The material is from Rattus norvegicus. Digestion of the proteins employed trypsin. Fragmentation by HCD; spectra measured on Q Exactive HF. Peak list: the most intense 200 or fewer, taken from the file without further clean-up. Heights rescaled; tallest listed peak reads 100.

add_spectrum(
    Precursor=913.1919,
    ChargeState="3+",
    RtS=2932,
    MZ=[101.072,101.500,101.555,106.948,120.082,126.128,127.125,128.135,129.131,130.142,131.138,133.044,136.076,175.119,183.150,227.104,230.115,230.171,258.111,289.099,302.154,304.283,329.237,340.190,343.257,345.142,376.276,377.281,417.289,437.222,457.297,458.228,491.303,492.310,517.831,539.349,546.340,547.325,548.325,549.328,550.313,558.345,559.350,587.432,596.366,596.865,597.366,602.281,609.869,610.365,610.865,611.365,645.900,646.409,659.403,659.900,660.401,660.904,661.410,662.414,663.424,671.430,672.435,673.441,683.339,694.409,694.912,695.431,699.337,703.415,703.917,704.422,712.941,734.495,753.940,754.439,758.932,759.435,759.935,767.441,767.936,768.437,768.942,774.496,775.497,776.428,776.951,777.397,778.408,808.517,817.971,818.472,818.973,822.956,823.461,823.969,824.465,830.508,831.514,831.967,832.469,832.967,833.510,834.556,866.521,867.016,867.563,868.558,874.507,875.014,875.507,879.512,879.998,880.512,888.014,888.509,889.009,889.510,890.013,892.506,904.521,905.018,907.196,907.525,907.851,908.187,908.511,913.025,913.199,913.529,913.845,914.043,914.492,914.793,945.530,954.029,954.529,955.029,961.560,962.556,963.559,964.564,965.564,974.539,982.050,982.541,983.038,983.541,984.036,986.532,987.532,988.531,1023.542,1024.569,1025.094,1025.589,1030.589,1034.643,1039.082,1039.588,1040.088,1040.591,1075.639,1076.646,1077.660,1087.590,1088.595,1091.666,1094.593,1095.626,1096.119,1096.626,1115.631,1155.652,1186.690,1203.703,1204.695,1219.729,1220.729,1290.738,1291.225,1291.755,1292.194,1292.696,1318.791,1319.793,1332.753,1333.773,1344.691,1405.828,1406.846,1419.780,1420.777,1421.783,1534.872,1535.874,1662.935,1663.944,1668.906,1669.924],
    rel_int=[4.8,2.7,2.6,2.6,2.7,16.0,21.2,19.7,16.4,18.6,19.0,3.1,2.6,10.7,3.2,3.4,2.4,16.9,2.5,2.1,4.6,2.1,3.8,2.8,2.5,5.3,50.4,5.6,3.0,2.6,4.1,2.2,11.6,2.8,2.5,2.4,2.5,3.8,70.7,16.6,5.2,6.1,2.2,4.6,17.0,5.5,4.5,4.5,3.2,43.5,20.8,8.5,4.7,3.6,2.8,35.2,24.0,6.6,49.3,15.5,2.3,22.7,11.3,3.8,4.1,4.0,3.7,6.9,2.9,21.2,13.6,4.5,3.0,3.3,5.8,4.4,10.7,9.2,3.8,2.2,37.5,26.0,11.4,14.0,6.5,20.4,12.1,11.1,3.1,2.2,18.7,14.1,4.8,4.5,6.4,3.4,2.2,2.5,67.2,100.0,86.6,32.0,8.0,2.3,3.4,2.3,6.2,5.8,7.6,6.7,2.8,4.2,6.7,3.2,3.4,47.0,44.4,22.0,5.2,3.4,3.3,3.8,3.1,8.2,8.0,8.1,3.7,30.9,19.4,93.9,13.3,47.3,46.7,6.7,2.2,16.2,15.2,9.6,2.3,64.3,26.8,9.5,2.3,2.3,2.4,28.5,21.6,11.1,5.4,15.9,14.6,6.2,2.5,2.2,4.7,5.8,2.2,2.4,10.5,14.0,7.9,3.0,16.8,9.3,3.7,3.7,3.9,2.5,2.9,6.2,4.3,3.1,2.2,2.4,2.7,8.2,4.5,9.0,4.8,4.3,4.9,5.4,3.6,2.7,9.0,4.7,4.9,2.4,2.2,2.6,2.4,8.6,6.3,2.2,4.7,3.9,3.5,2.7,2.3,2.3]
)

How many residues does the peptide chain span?
Number of residues: 20.

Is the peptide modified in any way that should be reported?
Yes, the peptide has a TMT 6/10/11-plex tag on the N-terminus, a TMT 6/10/11-plex tag on K1 and a TMT 6/10/11-plex tag on K20.

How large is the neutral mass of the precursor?
Applying (m/z − 1.00728) × 3 yields 2736.554 Da.

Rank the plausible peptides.
1. [TMT6plex]-K[TMT6plex]FVGGSGQVSEQIMGLLGDK[TMT6plex] (very strong)

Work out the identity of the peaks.
b(12)²⁺ at 831.967 | b(12)²⁺ iso1 at 832.469 | y(3) at 548.325 | y(6) at 831.514 | y(7) at 962.556 | y(1) at 376.276 | y(4) at 661.410 | b(13)²⁺ at 888.509 | b(13)²⁺ iso1 at 889.009 | b(8)²⁺ at 610.365 | b(11)²⁺ at 767.936 | b(9)²⁺ at 659.900 | b(12)²⁺ iso2 at 832.967 | b(15)²⁺ at 982.541 | y(7) iso1 at 963.559 | b(11)²⁺ iso1 at 768.437 | b(9)²⁺ iso1 at 660.401 | b(13)²⁺ iso2 at 889.510 | b(15)²⁺ iso1 at 983.038 | b(10)²⁺ at 703.415 | tag reporter at 127.125 | b(8)²⁺ iso1 at 610.865 | tag reporter at 128.135 | tag reporter at 131.138 | tag reporter at 130.142 | whole tag at 230.171 | y(8) at 1075.639 | y(3) iso1 at 549.328 | tag reporter at 129.131 | b(14)²⁺ at 954.029 | tag reporter at 126.128 | y(4) iso1 at 662.414 | b(14)²⁺ iso1 at 954.529 | y(5) at 774.496 | b(16)²⁺ iso1 at 1039.588 | b(10)²⁺ iso1 at 703.917 | y(2) at 491.303 | b(11)²⁺ iso2 at 768.942 | b(15)²⁺ iso2 at 983.541 | b(11)-H2O²⁺ at 758.932 | b(16)²⁺ at 1039.082 | b(14)²⁺ iso2 at 955.029 | y(7) iso2 at 964.564 | y(8) iso1 at 1076.646 | b(11)-H2O²⁺ iso1 at 759.435 | b(8) at 1219.729 | b(9) at 1318.791 | y(11) at 1419.780 | b(8)²⁺ iso2 at 611.365 | y(9) at 1203.703 | precursor-NH3³⁺ at 907.525 | precursor-NH3³⁺ iso2 at 908.187 | precursor-NH3³⁺ iso1 at 907.851 | b(16)²⁺ iso2 at 1040.088 | b(13)-NH3²⁺ at 879.998 | b(9)²⁺ iso2 at 660.904 | y(5) iso1 at 775.497 | b(12)-NH3²⁺ at 823.461 | y(11) iso1 at 1420.777 | b(17)²⁺ at 1095.626 | y(1) iso1 at 377.281 | b(15)²⁺ iso3 at 984.036 | internal SEQ at 345.142 | b(13)²⁺ iso3 at 890.013 | y(10) at 1332.753 | imm. Q at 101.072 | b(8) iso1 at 1220.729 | b(11) at 1534.872 | b(9) iso1 at 1319.793 | b(1) at 587.432 | internal IMG at 302.154 | b(12)-H2O²⁺ at 822.956 | b(10)²⁺ iso2 at 704.422 | b(17)²⁺ iso1 at 1096.119 | b(13)-H2O²⁺ at 879.512 | b(10)-H2O²⁺ at 694.409 | b(11) iso1 at 1535.874 | b(11)-H2O²⁺ iso2 at 759.935 | b(10)-H2O²⁺ iso1 at 694.912 | b(12) at 1662.935 | b(12)-NH3²⁺ iso1 at 823.969 | b(2) at 734.495 | precursor-H2O³⁺ at 907.196 | b(17)²⁺ iso2 at 1096.626 | b(16)²⁺ iso3 at 1040.591 | b(3)²⁺ at 417.289 | y(2) iso1 at 492.310 | imm. F at 120.082 | b(12) iso1 at 1663.944 | b(10) at 1405.828 | b(7)²⁺ at 546.340 | b(6)²⁺ at 517.831 | internal EQ at 258.111 | b(7) at 1091.666 | b(6) at 1034.643 | internal EQ-CO at 230.115 | y(4) iso2 at 663.424 | y(7) iso3 at 965.564 | internal SEQI at 458.228 | y(11) iso2 at 1421.783 | y(7)-NH3 at 945.530 | b(18)-NH3²⁺ at 1115.631 | b(12)-NH3²⁺ iso2 at 824.465

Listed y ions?
y1, y2, y3, y4, y5, y6, y7, y8, y9, y10 and y11.

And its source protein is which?
Amine oxidase [flavin-containing] A (Maoa, P21396), residues 218 to 237.

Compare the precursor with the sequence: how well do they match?
That is an error of +3.1 ppm, since the calculated m/z is 913.1890.

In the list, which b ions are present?
b1, b2, b3, b6, b7, b8, b9, b10, b11, b12, b13, b14, b15, b16 and b17.